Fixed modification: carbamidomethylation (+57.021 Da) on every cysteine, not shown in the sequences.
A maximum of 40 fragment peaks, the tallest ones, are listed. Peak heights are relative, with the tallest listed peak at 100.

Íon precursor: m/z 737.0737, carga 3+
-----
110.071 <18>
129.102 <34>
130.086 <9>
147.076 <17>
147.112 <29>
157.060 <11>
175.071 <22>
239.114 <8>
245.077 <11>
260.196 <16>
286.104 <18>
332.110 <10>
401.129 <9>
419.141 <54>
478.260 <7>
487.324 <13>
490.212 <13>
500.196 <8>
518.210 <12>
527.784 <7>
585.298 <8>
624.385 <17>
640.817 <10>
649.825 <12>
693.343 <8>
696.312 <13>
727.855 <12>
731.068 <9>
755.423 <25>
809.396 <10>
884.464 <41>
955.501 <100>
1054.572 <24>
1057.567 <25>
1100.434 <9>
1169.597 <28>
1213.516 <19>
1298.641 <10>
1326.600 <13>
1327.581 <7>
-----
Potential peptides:
* HTGKPSGIFVKPINMVNLEK: possible, 60%
* something unlisted: possible, 40%
Fragment annotation:
  129.102 y1-H2O
  147.112 y1
  1057.567 y9
  110.071 H immonium
  130.086 y1-NH3
  731.068 p-H2O^3
  239.114 b2

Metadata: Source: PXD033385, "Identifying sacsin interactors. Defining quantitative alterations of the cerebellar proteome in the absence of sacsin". The study's record names Homo sapiens and Mus musculus. Recorded for this sample: strain: C57BL/6; material: cerebellum; genotype: Sacs knockout; extract: whole tissue lysate (8 M urea); method: Orbitrap Exploris 480. Proteolysis: trypsin. The spectra were recorded with HCD fragmentation.